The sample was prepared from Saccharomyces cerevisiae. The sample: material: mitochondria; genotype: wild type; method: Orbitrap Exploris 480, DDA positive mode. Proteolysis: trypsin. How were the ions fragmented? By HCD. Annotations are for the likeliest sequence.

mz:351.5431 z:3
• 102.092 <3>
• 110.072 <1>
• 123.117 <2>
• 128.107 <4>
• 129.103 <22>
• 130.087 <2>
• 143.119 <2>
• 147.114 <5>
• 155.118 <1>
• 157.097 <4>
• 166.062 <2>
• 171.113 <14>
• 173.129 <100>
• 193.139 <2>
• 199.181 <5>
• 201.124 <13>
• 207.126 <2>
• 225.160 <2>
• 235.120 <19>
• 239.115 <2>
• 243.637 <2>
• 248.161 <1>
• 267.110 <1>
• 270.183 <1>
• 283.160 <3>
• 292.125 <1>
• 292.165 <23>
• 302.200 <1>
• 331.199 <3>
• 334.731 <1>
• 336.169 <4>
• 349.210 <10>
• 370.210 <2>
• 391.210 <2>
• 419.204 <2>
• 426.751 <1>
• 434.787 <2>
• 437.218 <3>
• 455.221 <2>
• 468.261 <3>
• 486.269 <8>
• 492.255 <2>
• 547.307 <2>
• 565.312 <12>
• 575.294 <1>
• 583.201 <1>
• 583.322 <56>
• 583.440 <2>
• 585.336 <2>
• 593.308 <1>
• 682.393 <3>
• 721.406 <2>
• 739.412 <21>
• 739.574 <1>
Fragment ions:
- immonium H, 110.072
- y1-H2O, 129.103
- y1-NH3, 130.087
- IG-CO internal, 143.119
- y1, 147.114
- GV internal, 157.097
- IG internal, 171.113
- a2, 173.129
- b2, 201.124
- PH-CO internal, 207.126
- PH internal, 235.120
- HT internal, 239.115
- y4^2, 243.637
- y2, 248.161
- IGV internal, 270.183
- y5-H2O^2, 283.160
- y5^2, 292.165
- y3-H2O, 331.199
- PHT internal, 336.169
- y3, 349.210
- y7^2, 370.210
- GVPH internal, 391.210
- y8^2, 426.751
- PHTT internal, 437.218
- y4-H2O, 468.261
- y4, 486.269
- y5-H2O, 565.312
- y5, 583.322
- y6, 682.393
- y7-H2O, 721.406
- y7, 739.412
Proposed peptide: SLIGVPHTTK
Conf.: 99%
Modified residues: none
Formula: C47H81N13O14
Intensity explained: 89%
Cleavages seen: 8 of 9
Source protein: Large ribosomal subunit protein uL30m (MRPL33, P20084)
Position in protein: 11-20
Precursor neutral mass: 1051.607 Da
Residues the ladder does not order: S1-L2